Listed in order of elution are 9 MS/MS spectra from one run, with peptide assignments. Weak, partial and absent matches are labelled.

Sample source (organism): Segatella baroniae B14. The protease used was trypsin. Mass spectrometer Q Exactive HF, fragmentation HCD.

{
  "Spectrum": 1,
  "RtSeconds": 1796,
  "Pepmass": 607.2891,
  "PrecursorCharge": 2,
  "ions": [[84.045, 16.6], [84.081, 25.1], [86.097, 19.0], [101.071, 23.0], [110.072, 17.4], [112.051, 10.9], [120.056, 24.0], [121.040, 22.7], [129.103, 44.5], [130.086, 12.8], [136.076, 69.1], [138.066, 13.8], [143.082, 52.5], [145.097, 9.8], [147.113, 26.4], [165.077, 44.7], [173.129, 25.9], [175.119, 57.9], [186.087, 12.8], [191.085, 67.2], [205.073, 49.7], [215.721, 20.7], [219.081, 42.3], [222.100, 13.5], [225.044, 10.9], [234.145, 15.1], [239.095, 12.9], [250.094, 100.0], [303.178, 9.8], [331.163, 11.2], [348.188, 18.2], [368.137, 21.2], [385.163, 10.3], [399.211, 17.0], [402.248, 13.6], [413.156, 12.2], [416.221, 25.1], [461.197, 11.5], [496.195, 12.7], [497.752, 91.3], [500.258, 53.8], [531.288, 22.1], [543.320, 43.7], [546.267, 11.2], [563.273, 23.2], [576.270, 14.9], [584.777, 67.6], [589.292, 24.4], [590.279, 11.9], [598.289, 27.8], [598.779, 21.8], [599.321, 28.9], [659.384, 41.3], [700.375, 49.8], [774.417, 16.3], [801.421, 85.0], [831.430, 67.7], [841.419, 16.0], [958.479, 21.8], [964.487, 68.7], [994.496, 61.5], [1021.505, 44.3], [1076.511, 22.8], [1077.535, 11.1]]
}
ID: SMYGDKEVQR with an M+1 precursor [0.99]
Interpreted peaks: 497.752: y8++, 136.076: imm Y, 831.430: y7+, 191.085: a2+, 994.496: y8+, 175.119: y1+, 219.081: b2+, 659.384: y5+, 84.081: imm K-NH3, 416.221: y7++, 563.273: y9++, 101.071: imm Q, 531.288: y4+, 84.045: imm E-H2O, 774.417: y6+, 402.248: y3+, 303.178: y2+

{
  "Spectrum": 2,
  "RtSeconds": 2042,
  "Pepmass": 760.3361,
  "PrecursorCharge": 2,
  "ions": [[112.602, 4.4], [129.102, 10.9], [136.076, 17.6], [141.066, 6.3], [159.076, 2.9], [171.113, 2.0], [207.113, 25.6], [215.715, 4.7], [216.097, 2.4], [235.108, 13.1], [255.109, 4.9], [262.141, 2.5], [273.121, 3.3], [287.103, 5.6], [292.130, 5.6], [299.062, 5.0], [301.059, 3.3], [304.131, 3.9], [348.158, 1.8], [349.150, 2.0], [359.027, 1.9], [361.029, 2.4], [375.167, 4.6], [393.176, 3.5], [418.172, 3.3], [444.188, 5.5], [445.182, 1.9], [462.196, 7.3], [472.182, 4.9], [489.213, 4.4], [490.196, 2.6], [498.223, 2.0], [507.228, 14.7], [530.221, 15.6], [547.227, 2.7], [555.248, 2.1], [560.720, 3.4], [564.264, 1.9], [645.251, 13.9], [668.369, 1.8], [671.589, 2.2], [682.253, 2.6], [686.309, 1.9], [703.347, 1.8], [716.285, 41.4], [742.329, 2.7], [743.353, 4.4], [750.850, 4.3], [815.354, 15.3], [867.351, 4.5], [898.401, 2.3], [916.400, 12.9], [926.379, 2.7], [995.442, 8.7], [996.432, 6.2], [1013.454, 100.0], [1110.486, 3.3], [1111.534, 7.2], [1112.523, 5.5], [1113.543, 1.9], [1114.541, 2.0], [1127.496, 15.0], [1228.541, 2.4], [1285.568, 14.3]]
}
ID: AYGTNPTVADN[-17.0265]NGDK [0.35] or AYGTNPTVADNN[-17.0265]GDK [0.35]
Interpreted peaks (top candidate): 1013.454: y10+, 716.285: y7+, 207.113: a2+, 136.076: imm Y, 530.221: y5+, 815.354: y8+, 1127.496: y11+, 1285.568: y13+, 645.251: y6+, 235.108: b2+, 916.400: y9+, 129.102: y1-H2O+, 995.442: y10-H2O+, 141.066: int(GT-H2O), 996.432: y10-NH3+, 292.130: b3+, 255.109: int(GTN-H2O), 375.167: b4-H2O+, 489.213: b5-H2O+, 393.176: b4+, 273.121: int(GTN), 159.076: int(GT), 490.196: b5-NH3+, 262.141: y2+, 216.097: int(TN), 1228.541: y12+, 555.248: y11-H2O++, 498.223: y10-H2O++, 171.113: int(VA)

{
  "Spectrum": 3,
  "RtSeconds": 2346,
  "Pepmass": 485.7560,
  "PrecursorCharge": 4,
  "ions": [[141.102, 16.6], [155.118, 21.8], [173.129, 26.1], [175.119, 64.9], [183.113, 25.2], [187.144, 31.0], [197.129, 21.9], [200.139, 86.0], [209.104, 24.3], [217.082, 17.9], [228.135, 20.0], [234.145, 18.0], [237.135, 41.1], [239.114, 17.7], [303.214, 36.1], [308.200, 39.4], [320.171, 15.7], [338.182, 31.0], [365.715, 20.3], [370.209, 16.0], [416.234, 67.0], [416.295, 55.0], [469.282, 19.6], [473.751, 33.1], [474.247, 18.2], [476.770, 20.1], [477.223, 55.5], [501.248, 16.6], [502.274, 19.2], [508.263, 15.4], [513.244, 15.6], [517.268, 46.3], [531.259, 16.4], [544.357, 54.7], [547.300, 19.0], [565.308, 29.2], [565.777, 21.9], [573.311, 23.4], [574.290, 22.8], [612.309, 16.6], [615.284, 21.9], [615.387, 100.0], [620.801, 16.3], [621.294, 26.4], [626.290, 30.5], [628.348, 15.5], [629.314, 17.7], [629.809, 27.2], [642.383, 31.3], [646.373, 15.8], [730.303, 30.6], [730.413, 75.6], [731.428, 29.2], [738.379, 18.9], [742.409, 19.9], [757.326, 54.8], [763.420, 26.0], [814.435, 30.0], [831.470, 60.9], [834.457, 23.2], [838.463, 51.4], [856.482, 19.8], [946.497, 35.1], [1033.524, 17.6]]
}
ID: NLVHTVQNSDTDAQIKR with an M+1 precursor [0.99]
Interpreted peaks: 200.139: a2+, 416.234: y7++, 175.119: y1+, 831.470: y7+, 416.295: y3+, 544.357: y4+, 517.268: y9++, 237.135: int(VH), 308.200: y5++, 303.214: y2+, 946.497: y8+, 473.751: y8++, 338.182: int(VHT), 814.435: y7-NH3+, 565.308: b5+, 629.809: y11-NH3++, 574.290: y10++, 565.777: y10-NH3++, 365.715: y6++, 228.135: b2+, 547.300: b5-H2O+, 738.379: y13++, 217.082: int(DT), 629.314: y11-H2O++, 239.114: int(HT), 1033.524: y9+, 646.373: b6-H2O+, 320.171: int(VHT-H2O), 508.263: y9-H2O++

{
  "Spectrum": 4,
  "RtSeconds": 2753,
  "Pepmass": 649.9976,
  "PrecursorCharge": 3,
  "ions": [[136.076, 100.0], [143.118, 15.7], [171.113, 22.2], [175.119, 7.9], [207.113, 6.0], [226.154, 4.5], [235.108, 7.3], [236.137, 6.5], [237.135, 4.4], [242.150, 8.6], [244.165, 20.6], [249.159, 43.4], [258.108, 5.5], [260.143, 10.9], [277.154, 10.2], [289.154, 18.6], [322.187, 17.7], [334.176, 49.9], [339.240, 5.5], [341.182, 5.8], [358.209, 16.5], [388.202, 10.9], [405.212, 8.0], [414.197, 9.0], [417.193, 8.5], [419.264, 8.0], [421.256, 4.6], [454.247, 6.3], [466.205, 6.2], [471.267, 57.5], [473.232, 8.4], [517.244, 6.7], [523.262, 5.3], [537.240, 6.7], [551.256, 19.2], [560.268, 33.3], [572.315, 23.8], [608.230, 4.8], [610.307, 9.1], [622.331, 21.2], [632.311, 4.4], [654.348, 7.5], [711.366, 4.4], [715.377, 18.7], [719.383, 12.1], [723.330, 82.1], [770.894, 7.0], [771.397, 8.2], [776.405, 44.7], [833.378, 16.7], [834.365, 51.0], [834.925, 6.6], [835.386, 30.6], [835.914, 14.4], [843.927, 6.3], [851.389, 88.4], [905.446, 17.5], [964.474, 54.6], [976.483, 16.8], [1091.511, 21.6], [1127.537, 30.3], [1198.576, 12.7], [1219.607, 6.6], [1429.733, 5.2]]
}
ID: MKQEPLKDAEGFTPAQR with an M+2 precursor [0.99]
Interpreted peaks: 471.267: y4+, 776.405: y7+, 572.315: y5+, 1091.511: y10+, 715.377: y13++, 905.446: y8+, 976.483: y9+, 719.383: y6+, 388.202: b3+, 260.143: b2+, 610.307: y11++, 771.397: y14-H2O++ M+1, 175.119: y1+, 654.348: int(PLKDAE), 770.894: y14-H2O++, 517.244: b4+, 1219.607: y11+, 834.925: y15-H2O++, 236.137: y4++, 843.927: y15++, 339.240: int(PLK), 258.108: int(AEG), 1429.733: y13+

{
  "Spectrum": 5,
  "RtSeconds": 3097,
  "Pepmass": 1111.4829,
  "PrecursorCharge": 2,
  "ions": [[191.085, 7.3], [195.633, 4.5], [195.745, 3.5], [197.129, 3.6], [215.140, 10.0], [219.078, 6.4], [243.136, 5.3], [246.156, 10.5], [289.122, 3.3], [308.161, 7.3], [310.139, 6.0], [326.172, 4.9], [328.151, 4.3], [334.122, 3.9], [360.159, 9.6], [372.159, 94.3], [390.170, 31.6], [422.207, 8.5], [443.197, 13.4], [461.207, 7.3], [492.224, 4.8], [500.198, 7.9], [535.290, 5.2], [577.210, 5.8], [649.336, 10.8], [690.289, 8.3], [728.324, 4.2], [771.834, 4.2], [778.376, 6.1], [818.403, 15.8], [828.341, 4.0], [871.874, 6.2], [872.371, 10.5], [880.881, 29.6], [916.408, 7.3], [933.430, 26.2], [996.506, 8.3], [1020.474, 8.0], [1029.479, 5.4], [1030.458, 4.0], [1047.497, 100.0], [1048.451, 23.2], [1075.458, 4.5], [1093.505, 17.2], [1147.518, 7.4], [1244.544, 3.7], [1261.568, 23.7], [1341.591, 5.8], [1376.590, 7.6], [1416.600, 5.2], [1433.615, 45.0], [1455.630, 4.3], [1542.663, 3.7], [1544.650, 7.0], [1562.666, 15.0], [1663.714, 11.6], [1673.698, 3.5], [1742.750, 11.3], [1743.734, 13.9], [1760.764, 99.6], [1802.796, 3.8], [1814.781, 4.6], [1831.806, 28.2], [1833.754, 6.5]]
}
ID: EIM[+15.9949]APTEGDNVDDRLENSAE with an M+1 precursor [0.99]
Interpreted peaks: 1760.764: y16+, 372.159: b3-H2O+, 1433.615: y13+, 390.170: b3+, 880.881: y16++, 1831.806: y17+, 933.430: y8+, 1261.568: y11+, 1048.451: y9+, 818.403: y7+, 1562.666: y14+, 1743.734: y16-NH3+, 443.197: b4-H2O+, 1663.714: y15+, 1742.750: y16-H2O+, 872.371: y16-NH3++, 215.140: a2+, 500.198: int(PTEGD), 1376.590: y12+, 1147.518: y10+, 461.207: b4+, 916.408: y17++, 191.085: int(M[+15.9949]A-CO), 1544.650: y14-H2O+, 219.078: int(M[+15.9949]A), 871.874: y16-H2O++, 310.139: int(PTE-H2O), 243.136: b2+, 1416.600: y13-NH3+, 326.172: b3-CH4SO+, 1814.781: y17-NH3+, 328.151: int(PTE), 771.834: b14-NH3++, 1030.458: y9-H2O+, 1244.544: y11-NH3+, 1542.663: b14-NH3+

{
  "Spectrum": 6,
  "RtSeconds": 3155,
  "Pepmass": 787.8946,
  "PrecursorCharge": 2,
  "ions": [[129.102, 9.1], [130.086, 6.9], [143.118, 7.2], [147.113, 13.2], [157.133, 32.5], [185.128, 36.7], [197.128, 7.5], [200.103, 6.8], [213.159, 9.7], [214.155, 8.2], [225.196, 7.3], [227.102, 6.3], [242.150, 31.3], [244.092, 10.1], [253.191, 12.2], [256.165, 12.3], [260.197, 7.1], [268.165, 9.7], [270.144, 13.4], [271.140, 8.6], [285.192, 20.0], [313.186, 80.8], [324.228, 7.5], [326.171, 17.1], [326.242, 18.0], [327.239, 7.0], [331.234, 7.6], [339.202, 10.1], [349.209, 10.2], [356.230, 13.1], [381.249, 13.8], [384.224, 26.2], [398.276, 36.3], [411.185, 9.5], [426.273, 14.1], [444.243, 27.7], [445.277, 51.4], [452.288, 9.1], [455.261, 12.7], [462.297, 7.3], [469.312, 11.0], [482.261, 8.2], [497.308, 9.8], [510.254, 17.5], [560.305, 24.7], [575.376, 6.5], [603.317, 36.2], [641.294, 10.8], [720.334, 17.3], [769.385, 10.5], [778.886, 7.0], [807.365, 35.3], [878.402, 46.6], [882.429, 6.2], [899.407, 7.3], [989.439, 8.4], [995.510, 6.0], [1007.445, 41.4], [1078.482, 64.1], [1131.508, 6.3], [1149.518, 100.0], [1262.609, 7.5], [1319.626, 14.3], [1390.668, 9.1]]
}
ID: ALAGIAAEASC[+57.0215]N[+0.9840]NAIK [0.95] or ALAGIAAEASC[+57.0215]NN[+0.9840]AIK [0.05]
Interpreted peaks (top candidate): 1149.518: y11+, 313.186: b4+, 1078.482: y10+, 445.277: y4+, 878.402: y8+, 1007.445: y9+, 185.128: b2+, 398.276: a5+, 807.365: y7+, 157.133: a2+, 242.150: int(LAG), 560.305: y5+, 285.192: a4+, 720.334: y6+, 1319.626: y13+, 426.273: b5+, 147.113: y1+, 256.165: b3+, 469.312: a6+, 497.308: b6+, 129.102: y1-H2O+, 1390.668: y14+, 989.439: y9-H2O+, 331.234: y3+, 1262.609: y12+, 260.197: y2+, 778.886: precursor-H2O++, 130.086: y1-NH3+, 1131.508: y11-H2O+

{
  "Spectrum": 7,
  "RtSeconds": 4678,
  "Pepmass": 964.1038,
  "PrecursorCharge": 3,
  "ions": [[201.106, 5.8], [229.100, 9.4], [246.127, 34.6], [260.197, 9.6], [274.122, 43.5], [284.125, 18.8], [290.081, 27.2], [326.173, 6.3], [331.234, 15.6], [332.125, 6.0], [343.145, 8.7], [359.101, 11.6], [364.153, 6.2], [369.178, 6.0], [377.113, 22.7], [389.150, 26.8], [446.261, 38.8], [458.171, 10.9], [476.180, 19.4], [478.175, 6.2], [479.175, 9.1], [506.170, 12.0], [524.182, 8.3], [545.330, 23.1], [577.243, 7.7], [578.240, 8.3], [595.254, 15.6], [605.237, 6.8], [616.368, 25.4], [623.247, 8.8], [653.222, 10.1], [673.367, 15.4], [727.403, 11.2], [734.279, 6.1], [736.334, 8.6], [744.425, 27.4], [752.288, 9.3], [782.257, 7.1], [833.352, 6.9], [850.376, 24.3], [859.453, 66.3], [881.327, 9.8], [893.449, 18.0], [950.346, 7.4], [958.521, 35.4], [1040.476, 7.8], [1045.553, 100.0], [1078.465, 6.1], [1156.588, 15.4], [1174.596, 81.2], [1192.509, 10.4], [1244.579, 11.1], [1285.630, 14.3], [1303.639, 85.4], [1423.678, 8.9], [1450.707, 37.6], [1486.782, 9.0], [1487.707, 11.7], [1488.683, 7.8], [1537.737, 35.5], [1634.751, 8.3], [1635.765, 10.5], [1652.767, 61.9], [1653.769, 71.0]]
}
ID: NPFTFENPMNPIDQGFM[+15.9949]GYGQNVQK with an M+1 precursor [0.90]
Interpreted peaks: 850.376: b7+, 893.449: y8+, 673.367: y6+, 1244.579: y11+, 1192.509: b10+, 736.334: b6+, 1040.476: y9+, 833.352: b7-NH3+, 1078.465: b9+

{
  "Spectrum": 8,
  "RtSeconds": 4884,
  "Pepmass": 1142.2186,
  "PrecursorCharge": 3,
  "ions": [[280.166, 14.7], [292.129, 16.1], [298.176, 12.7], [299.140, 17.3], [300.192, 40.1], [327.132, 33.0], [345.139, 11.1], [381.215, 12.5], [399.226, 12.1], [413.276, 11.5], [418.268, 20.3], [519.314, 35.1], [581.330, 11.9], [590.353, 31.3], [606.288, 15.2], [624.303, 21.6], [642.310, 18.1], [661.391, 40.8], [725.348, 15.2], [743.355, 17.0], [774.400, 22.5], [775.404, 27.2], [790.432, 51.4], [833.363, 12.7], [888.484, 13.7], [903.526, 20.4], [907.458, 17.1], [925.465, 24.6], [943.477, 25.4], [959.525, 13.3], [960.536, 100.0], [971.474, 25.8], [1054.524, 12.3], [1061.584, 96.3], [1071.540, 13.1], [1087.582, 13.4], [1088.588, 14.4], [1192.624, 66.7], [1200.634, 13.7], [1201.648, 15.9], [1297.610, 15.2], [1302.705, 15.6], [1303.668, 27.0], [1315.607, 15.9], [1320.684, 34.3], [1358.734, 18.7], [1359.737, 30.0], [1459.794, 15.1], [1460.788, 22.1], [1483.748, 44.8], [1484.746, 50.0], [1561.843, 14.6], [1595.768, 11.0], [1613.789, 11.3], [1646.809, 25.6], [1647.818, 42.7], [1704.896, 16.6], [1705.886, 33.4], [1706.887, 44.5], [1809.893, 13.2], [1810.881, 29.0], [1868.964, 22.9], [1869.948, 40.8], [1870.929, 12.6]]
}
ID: ESQPSLTTVQEDPSLYYYQMTGLEAATGTLK with an M+3 precursor [0.99]
Interpreted peaks: 960.536: y10+, 1061.584: y11+, 1192.624: y12+, 790.432: y8+, 1484.746: y14+ M+1, 1483.748: y14+, 1647.818: y15+ M+1, 661.391: y7+, 519.314: y5+, 1320.684: y13+, 327.132: b3-H2O+, 590.353: y6+, 1303.668: y13-NH3+, 1646.809: y15+, 943.477: b9+, 925.465: b9-H2O+, 624.303: b6-H2O+, 903.526: y9+, 418.268: y4+, 642.310: b6+, 743.355: b7+, 292.129: int(YQ), 1315.607: b12+, 725.348: b7-H2O+, 1297.610: b12-H2O+, 280.166: int(PSL-H2O), 1809.893: y16+, 1071.540: b10+, 298.176: int(PSL), 1054.524: b10-NH3+, 399.226: int(PSLT), 345.139: b3+, 1595.768: b15-NH3+

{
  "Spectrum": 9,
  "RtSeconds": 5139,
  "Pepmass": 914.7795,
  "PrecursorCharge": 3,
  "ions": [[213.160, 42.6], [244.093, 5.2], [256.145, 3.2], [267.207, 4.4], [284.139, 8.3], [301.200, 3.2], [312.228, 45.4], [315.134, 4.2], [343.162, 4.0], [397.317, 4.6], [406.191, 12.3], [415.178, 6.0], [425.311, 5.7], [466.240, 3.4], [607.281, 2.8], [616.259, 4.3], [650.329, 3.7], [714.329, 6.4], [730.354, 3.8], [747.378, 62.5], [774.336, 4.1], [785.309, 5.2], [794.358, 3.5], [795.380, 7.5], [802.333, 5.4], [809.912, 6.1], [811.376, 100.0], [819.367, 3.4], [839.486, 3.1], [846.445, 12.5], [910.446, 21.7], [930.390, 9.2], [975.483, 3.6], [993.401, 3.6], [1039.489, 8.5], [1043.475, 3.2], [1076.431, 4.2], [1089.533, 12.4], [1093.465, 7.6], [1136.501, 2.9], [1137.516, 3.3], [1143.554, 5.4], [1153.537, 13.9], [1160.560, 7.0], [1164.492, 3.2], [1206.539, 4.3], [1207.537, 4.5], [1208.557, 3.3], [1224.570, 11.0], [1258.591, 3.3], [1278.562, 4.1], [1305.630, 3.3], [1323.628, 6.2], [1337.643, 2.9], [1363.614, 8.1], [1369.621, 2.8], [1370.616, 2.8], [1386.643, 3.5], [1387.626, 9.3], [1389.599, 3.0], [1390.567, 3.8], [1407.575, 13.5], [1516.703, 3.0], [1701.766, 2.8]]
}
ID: IVVLPWMSNWQYANEVPTM[+15.9949]QYR with an M+1 precursor [0.95]
Interpreted peaks: 811.376: y6+, 747.378: y6-CH4SO+, 312.228: b3+, 213.160: b2+, 910.446: y7+, 1153.537: y9+, 846.445: y7-CH4SO+, 1089.533: y9-CH4SO+, 406.191: y6++, 1224.570: y10+, 1387.626: y11+, 1039.489: y8+, 284.139: int(PW), 714.329: y5+, 1323.628: y11-CH4SO+, 415.178: int(PWM), 425.311: b4+, 802.333: int(PWMSNW), 244.093: int(NE), 397.317: a4+, 1207.537: y10-NH3+, 343.162: int(NEV), 650.329: y5-CH4SO+, 975.483: y8-CH4SO+, 794.358: y6-NH3+, 466.240: y3+, 1305.630: y21-H2O++, 256.145: int(PW-CO), 839.486: b7+, 1136.501: y9-NH3+, 1370.616: y11-NH3+, 1701.766: y13+, 1369.621: y11-H2O+